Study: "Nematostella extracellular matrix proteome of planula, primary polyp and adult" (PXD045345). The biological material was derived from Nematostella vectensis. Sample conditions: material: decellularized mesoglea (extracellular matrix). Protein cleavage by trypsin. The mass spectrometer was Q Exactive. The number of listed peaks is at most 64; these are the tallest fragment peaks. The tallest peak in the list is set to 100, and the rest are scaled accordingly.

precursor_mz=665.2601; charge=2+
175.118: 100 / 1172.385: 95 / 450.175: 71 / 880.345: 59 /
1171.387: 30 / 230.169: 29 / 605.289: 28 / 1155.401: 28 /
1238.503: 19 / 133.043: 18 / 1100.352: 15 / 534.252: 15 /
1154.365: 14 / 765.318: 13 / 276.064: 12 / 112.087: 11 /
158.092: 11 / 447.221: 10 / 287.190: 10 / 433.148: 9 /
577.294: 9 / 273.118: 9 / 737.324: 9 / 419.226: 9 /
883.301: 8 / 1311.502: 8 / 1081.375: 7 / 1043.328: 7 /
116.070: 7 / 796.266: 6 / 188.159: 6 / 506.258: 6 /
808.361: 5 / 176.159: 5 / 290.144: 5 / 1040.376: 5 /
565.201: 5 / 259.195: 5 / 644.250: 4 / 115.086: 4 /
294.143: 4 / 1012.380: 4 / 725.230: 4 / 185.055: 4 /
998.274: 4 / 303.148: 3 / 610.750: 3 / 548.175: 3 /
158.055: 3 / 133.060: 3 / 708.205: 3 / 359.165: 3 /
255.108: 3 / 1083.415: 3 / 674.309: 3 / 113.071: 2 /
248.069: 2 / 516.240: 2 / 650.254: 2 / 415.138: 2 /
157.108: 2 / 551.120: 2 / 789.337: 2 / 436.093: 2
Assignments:
imm. R-17 112.087
imm. C(cam) 133.043
y1-18 157.108
y1-17 158.092
y1 175.118
intact tag 230.169
internal-C[Carbamidomethyl]S 248.069
a1 259.195
y2-17 273.118
internal-C[Carbamidomethyl]D 276.064
b1 287.190
y2 290.144
a2 419.226
y3-17 433.148
internal-C[Carbamidomethyl]DC[Carbamidomethyl] 436.093
b2 447.221
y3 450.175
a3 506.258
b3-18 516.240
b3 534.252
y4-17 548.175
internal-C[Carbamidomethyl]DC[Carbamidomethyl]D 551.120
y4 565.201
a4 577.294
b4 605.289
y5-17 708.205
y5 725.230
a5 737.324
b5 765.318
y6 796.266
b6 880.345
y7 883.301
a7 1012.380
b7 1040.376
y8 1043.328
b8 1155.401
Peptide call: [TMT6plex]-GC[Carbamidomethyl]SAC[Carbamidomethyl]DC[Carbamidomethyl]DR [99%]
Modified residues: a TMT 6/10/11-plex tag on the N-terminus, carbamidomethylation on C2, carbamidomethylation on C5 and carbamidomethylation on C7
Precursor error: -4.1 ppm
Bond coverage: 8 of 8
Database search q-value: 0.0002
Source protein: Laminin subunit beta-1 (NEMVEDRAFT_v1g187372, A7S9X8)
Residues: 800-808
Taxon: Nematostella vectensis